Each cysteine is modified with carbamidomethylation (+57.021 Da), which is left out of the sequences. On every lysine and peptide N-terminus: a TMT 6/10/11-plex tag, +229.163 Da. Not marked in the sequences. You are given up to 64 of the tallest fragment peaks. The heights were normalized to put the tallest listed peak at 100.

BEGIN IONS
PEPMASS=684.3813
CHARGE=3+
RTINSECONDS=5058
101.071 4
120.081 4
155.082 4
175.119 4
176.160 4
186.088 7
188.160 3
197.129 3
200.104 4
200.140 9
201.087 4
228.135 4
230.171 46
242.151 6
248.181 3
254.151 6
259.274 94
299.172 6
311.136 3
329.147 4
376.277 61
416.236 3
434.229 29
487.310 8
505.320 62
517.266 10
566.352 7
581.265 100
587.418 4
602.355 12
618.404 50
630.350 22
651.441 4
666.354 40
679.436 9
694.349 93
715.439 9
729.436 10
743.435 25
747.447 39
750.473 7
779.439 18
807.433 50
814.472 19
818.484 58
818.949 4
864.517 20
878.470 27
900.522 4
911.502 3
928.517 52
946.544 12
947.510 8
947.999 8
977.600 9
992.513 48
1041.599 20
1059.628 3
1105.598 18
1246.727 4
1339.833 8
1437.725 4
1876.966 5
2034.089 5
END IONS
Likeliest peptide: GM(ox)M(ox)LIANIQAELEK
Posterior probability: 0.99
Chemical formula: C83[13C]8H157N19[15N]2O27S2
Error: +0.6 ppm
Share of listed intensity explained: 79%
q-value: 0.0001
Protein: Surfactin synthase subunit 2 (srfAB, Q04747)
Annotated peaks:
101.071	immonium Q
186.088	int. AN
200.104	int. QA
200.140	int. NI-CO
201.087	int. AE
228.135	int. NI
230.171	cleaved tag
242.151	int. IQ
299.172	int. IAN
311.136	int. QAE-H2O
329.147	int. QAE
376.277	y1
434.229	b2
487.310	y2-H2O
505.320	y2
517.266	b3-CH4SO
581.265	b3
618.404	y3
630.350	b4-CH4SO
666.354	a4
694.349	b4
729.436	y4-H2O
743.435	b5-CH4SO
747.447	y4
779.439	a5
807.433	b5
814.472	b6-CH4SO
818.484	y5
878.470	b6
928.517	b7-CH4SO
946.544	y6
992.513	b7
1041.599	b8-CH4SO
1059.628	y7
1105.598	b8

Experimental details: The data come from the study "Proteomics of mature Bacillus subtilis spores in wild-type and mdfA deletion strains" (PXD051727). The sample was prepared from Bacillus subtilis PY79. The peptides result from digestion with trypsin. Acquired on Orbitrap Fusion.